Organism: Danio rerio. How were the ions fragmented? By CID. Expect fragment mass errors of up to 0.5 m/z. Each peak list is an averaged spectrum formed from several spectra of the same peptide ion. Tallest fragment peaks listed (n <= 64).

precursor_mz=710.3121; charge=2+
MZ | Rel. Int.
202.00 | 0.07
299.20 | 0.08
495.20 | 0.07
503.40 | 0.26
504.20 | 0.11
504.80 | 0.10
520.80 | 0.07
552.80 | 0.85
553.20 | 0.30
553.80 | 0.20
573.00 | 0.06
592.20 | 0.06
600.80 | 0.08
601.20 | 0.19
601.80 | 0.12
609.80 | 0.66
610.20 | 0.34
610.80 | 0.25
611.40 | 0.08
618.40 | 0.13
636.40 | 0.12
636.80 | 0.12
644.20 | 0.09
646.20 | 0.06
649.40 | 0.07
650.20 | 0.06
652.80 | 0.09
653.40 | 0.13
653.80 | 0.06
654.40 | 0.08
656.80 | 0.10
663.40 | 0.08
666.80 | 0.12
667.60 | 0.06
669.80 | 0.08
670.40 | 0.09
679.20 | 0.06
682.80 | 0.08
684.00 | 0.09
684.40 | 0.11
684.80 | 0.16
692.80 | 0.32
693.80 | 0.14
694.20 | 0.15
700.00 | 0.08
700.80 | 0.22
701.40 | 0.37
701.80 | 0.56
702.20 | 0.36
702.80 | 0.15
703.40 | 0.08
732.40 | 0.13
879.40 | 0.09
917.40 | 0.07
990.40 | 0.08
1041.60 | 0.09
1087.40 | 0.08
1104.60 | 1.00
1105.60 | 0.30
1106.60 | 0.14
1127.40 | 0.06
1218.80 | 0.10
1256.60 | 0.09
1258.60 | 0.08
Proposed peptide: NSNPQM(ox)NDNLEK (prob. 99%)
Explained intensity: 46%
Bond coverage: 7 of 11
Residues whose order the peaks leave open: P4-Q5, N9-K12
Assignments:
503.40	y4
618.40	y5
732.40	y6
879.40	y7
1104.60	y9
552.80	y9^2
1218.80	y10
609.80	y10^2
653.40	y11^2
202.00	b2
917.40	b8
990.40	y8-NH3
1087.40	y9-NH3
299.20	b3-NH3
670.40	b6-H2O
1127.40	b10-NH3
1256.60	b11-NH3
701.80	precursor-H2O^2
504.20	y4 13C
1105.60	y9 13C